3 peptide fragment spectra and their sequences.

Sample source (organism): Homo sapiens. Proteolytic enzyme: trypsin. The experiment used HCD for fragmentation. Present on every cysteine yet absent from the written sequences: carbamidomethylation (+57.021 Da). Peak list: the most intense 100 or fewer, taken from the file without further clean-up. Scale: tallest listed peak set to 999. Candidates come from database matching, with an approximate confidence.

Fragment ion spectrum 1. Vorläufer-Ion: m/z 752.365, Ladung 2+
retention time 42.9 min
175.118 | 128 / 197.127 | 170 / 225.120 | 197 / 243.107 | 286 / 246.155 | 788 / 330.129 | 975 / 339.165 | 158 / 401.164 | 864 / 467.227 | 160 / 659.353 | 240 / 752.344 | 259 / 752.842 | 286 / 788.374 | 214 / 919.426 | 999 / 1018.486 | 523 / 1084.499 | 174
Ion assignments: 175.118 = y1+ | 246.155 = y2+ | 919.426 = y8+ | 1018.486 = y9+ | 225.120 = b2-H2O+ | 339.165 = b3-H2O+ | 467.227 = b4-H2O+ | 243.107 = internal NQ
Rank 1: ELNQVMEQLGDAR via the M+1 peak
Chance of being right: 0.90

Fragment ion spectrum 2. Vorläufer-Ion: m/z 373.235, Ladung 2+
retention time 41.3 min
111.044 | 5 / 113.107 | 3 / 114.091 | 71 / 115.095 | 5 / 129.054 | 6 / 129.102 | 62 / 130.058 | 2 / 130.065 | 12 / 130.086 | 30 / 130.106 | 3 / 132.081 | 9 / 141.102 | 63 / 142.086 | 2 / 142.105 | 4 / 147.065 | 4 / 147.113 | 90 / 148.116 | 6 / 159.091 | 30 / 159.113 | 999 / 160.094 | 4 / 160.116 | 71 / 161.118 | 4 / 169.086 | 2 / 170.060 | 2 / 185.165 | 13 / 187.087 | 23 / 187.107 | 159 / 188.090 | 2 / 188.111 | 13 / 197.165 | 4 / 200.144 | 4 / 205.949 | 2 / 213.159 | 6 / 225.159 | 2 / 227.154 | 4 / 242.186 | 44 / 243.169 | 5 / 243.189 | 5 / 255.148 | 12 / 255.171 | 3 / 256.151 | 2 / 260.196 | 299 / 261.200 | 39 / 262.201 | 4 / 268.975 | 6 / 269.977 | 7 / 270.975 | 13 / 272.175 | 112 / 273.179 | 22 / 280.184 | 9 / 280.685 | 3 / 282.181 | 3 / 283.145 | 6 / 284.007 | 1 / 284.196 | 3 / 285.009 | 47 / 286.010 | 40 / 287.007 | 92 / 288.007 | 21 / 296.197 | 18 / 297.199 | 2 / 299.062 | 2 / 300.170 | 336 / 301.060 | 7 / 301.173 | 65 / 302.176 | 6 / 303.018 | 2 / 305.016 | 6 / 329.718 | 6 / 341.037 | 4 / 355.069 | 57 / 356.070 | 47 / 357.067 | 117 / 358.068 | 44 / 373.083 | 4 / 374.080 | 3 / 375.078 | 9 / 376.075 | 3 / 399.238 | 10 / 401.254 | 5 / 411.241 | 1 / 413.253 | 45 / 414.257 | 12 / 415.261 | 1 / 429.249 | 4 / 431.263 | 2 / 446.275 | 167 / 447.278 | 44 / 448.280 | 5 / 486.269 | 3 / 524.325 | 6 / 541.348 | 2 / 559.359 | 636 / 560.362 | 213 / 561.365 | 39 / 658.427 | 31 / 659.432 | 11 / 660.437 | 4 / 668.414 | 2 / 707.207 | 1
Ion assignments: 147.113 = y1+ | 260.196 = y2+ | 446.275 = y3+ | 559.359 = y4+ | 280.184 = y4++ | 658.427 = y5+ | 329.718 = y5++ | 187.107 = b2+ | 486.269 = b4+ | 129.102 = y1-H2O+ | 130.086 = y1-NH3+ | 242.186 = y2-H2O+ | 243.169 = y2-NH3+ | 429.249 = y3-NH3+ | 541.348 = y4-H2O+ | 282.181 = b3-H2O+ | 159.113 = a2+ | 185.165 = internal VL-CO | 213.159 = internal VL | 272.175 = internal LW-CO | 300.170 = internal LW | 399.238 = internal VLW | 413.253 = internal LWL | 159.091 = immonium W | 148.116 = y1+ iso1 | 160.094 = immonium W iso1 | 160.116 = a2+ iso1 | 161.118 = a2+ iso2 | 188.111 = b2+ iso1 | 243.189 = y2-H2O+ iso1 | 261.200 = y2+ iso1 | 262.201 = y2+ iso2 | 273.179 = internal LW-CO iso1 | 280.685 = y4++ iso1 | 301.173 = internal LW iso1 | 302.176 = internal LW iso2 | 414.257 = internal LWL iso1 | 415.261 = internal LWL iso2 | 447.278 = y3+ iso1 | 448.280 = y3+ iso2 | 560.362 = y4+ iso1 | 561.365 = y4+ iso2 | 659.432 = y5+ iso1 | 660.437 = y5+ iso2
Rank 1: SVLWLK
Chance of being right: 0.99

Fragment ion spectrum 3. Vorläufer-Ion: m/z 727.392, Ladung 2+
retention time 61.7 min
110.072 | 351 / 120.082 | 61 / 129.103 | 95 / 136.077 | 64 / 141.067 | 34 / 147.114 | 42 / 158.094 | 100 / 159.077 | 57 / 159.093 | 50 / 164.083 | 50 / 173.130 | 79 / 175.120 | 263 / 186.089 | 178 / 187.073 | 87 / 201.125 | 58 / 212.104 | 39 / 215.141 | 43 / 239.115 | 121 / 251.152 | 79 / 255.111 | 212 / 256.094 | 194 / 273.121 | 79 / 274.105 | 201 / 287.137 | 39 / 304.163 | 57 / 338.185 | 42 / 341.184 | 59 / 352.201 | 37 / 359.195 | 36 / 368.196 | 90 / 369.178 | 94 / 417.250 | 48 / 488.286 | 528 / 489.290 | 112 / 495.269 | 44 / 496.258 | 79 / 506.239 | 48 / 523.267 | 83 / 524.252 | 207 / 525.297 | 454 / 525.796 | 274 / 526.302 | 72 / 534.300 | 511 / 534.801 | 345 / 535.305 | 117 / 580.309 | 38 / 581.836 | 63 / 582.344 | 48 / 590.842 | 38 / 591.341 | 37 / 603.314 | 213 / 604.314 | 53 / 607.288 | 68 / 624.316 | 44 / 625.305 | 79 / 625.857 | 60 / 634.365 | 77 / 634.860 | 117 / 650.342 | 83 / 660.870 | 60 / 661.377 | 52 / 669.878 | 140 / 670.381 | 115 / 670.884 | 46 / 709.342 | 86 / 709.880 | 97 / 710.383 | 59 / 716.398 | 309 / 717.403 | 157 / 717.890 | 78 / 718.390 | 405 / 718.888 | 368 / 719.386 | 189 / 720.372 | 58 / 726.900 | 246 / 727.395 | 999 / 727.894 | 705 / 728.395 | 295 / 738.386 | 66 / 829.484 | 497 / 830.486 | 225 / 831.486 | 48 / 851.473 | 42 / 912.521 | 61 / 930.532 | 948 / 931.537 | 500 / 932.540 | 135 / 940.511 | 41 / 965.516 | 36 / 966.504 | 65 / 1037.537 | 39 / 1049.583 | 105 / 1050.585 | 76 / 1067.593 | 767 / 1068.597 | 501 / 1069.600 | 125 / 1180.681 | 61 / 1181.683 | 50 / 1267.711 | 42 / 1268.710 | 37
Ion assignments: 175.120 = y1+ | 304.163 = y2+ | 417.250 = y3+ | 488.286 = y4+ | 603.314 = y5+ | 716.398 = y6+ | 829.484 = y7+ | 930.532 = y8+ | 1067.593 = y9+ | 534.300 = y9++ | 1180.681 = y10+ | 590.842 = y10++ | 1267.711 = y11+ | 634.365 = y11++ | 669.878 = y12++ | 187.073 = b2+ | 274.105 = b3+ | 524.252 = b5+ | 625.305 = b6+ | 738.386 = b7+ | 851.473 = b8+ | 966.504 = b9+ | 1037.537 = b10+ | 158.094 = y1-NH3+ | 287.137 = y2-NH3+ | 912.521 = y8-H2O+ | 1049.583 = y9-H2O+ | 525.297 = y9-H2O++ | 581.836 = y10-H2O++ | 660.870 = y12-H2O++ | 256.094 = b3-H2O+ | 369.178 = b4-H2O+ | 506.239 = b5-H2O+ | 607.288 = b6-H2O+ | 720.372 = b7-H2O+ | 159.077 = a2+ | 496.258 = a5+ | 718.390 = precursor-H2O++ | 727.395 = precursor++ | 173.130 = internal SI-CO | 201.125 = internal SI | 215.141 = internal TL | 239.115 = internal HT | 251.152 = internal IH | 338.185 = internal SIH | 352.201 = internal IHT | 110.072 = immonium H | 489.290 = y4+ iso1 | 525.796 = y9-H2O++ iso1 | 526.302 = y9-H2O++ iso2 | 534.801 = y9++ iso1 | 535.305 = y9++ iso2 | 591.341 = y10++ iso1 | 604.314 = y5+ iso1 | 661.377 = y12-H2O++ iso1 | 670.381 = y12++ iso1 | 670.884 = y12++ iso2 | 717.403 = y6+ iso1 | 718.888 = precursor-H2O++ iso1 | 719.386 = precursor-H2O++ iso2 | 727.894 = precursor++ iso1 | 728.395 = precursor++ iso2 | 830.486 = y7+ iso1 | 831.486 = y7+ iso2 | 931.537 = y8+ iso1 | 932.540 = y8+ iso2 | 1050.585 = y9-H2O+ iso1 | 1068.597 = y9+ iso1 | 1069.600 = y9+ iso2 | 1181.683 = y10+ iso1 | 1268.710 = y11+ iso1
Rank 1: N[Deamidated]ASIHTLLDALER
Chance of being right: 0.99